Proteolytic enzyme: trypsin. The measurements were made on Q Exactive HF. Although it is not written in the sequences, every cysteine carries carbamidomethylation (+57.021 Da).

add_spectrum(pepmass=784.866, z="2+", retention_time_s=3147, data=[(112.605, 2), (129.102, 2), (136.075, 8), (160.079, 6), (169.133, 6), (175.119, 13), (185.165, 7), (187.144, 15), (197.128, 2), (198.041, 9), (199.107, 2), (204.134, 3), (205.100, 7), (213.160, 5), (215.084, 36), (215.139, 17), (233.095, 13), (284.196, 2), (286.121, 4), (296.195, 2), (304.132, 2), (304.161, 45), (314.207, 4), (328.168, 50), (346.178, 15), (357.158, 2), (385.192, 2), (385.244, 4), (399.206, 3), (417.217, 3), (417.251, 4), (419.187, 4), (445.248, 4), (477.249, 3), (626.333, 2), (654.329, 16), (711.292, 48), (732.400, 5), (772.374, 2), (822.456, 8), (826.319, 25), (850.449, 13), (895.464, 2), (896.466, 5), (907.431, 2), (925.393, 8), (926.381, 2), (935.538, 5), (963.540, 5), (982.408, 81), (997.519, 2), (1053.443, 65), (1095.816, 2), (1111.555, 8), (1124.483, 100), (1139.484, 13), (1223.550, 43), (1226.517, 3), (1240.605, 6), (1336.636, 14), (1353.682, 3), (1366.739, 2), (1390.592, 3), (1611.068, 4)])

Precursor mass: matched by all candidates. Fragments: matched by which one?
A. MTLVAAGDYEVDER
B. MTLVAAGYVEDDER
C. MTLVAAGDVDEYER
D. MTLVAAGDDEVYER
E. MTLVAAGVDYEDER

Candidate E. Per candidate, the matched b and y ions number 12 for A, 12 for B, 12 for C, 11 for D and 14 for E.

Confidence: secure
Peak assignments: 175.12 y(1); 304.16 y(2); 419.19 y(3); 711.29 y(5); 826.32 y(6); 925.39 y(7); 982.41 y(8); 1053.44 y(9); 1124.48 y(10); 1223.55 y(11); 1336.64 y(12); 233.10 b(2); 346.18 b(3); 445.25 b(4); 215.08 b(2)-H2O; 328.17 b(3)-H2O; 626.33 b(7)-H2O; 205.10 a(2); 417.25 a(4); 185.17 internal-LV-CO; 187.14 internal-TL-CO; 197.13 internal-TL-H2O; 213.16 internal-LV; 215.14 internal-TL; 284.20 internal-LVA; 296.20 internal-TLV-H2O; 314.21 internal-TLV; 385.24 internal-TLVA; 136.08 imm Y